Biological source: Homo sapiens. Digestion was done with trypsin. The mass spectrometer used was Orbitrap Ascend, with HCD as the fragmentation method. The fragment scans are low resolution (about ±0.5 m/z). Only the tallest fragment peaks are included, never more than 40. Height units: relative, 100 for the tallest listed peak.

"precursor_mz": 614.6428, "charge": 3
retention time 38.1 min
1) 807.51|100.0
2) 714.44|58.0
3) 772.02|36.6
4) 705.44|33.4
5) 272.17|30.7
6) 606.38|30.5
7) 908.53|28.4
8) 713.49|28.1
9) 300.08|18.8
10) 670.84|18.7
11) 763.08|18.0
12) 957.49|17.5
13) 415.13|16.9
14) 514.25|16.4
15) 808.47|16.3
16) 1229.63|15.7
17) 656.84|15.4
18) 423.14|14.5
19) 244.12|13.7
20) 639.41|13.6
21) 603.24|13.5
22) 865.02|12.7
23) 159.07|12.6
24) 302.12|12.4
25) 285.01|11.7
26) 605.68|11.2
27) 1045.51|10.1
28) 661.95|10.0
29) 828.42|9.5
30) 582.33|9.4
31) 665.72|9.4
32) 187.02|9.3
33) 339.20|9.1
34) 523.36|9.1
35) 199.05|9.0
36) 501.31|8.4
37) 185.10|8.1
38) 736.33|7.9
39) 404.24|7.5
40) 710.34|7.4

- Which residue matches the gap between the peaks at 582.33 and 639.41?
  For a gap of 57.08, the match is glycine (G), with residue mass 57.02.

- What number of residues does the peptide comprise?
  It has 18 residues.

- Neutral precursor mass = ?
  It is 1840.907 Da, since (m/z − 1.00728) × 3 gives that value.

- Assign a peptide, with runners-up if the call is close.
  1) IWDPTPSHTPAGAATPGR[+10.0083] 99%

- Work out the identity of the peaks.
  807.51 (y(9)), 714.44 (y(15)++), 772.02 (y(16)++), 705.44 (y(15)-H2O++), 272.17 (a(2)), 606.38 (y(13)-H2O++), 908.53 (y(10)), 300.08 (b(2)), 763.08 (y(16)-H2O++), 415.13 (b(3)), 808.47 (y(9) iso1), 1229.63 (y(13)), 639.41 (y(7)), 865.02 (y(17)++), 159.07 (immonium W), 1045.51 (y(11)), 582.33 (y(6)), 665.72 (y(14)++), 339.20 (y(3)), 523.36 (y(11)++), 185.10 (y(1)), 404.24 (y(9)++)

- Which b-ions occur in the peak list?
  b2 and b3.

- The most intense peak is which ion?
  The peak at m/z 807.51 comes from y(9), that is, the last 9 residues (PAGAATPGR), charge 1+.

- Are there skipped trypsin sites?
  No missed cleavages.